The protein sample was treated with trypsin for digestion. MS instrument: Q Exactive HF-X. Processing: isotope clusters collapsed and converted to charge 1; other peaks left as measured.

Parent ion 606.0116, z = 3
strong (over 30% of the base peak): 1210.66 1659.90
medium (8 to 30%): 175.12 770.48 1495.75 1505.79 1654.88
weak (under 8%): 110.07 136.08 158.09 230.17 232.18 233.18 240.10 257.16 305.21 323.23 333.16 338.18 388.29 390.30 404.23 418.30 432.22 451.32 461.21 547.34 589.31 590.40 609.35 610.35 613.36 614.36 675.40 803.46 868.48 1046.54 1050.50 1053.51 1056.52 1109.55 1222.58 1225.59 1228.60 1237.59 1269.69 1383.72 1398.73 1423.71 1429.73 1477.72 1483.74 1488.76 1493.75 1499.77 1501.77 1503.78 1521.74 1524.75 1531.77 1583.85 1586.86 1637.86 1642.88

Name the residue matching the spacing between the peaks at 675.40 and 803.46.
A residue mass of 128.06, that of glutamine (Q), matches the observed gap of 128.06.

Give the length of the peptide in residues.
The peptide is 9 residues long.

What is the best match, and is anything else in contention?
[TMTpro]-IEQQQDYRK[TMTpro] 0.99

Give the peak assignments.
m/z 770.48: y3
m/z 1046.54: b6
m/z 418.30: b1
m/z 305.21: tag ion
m/z 451.32: y1
m/z 547.34: b2
m/z 1398.73: y8
m/z 675.40: b3
m/z 390.30: a1
m/z 136.08: immonium Y
m/z 1269.69: y7
m/z 803.46: b4
m/z 590.40: y2-NH3
m/z 868.48: y4-NH3

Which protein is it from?
Afadin (AFDN, A0A9F3QVP2), residues 168 to 176.

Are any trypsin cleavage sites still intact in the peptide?
1, located after R8.